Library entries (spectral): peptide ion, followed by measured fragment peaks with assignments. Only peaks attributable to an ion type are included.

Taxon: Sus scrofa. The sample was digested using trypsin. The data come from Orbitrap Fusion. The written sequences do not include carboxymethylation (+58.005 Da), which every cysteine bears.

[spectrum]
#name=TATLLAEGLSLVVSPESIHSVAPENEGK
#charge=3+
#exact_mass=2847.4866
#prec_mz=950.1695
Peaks
(256.130, 37) (b3-18)
(274.139, 21) (b3)
(369.215, 36) (b4-18)
(387.224, 28) (b4)
(482.295, 25) (b5-18)
(571.348, 24) (b6)
(673.316, 79) (y6)
(744.357, 59) (y7)
(747.365, 54) (y14^2)
(790.880, 56) (y15^2)
(840.415, 41) (y16^2)
(889.948, 60) (y17^2)
(946.481, 40) (y18^2)
(990.012, 51) (y19^2)
(990.509, 95) (y19^2 M+1)
(1046.550, 20) (y20^2)
(1067.512, 45) (y10)
(1075.058, 52) (y21^2)
(1075.566, 83) (y21^2 M+1)
(1139.577, 38) (y22^2)
(1140.085, 69) (y22^2 M+1)
(1175.106, 45) (y23^2)
(1175.602, 100) (y23^2 M+1)
(1493.722, 56) (y14)
(1494.724, 58) (y14 M+1)
(1580.752, 57) (y15)
(1679.807, 35) (y16)
Posterior probability: 99%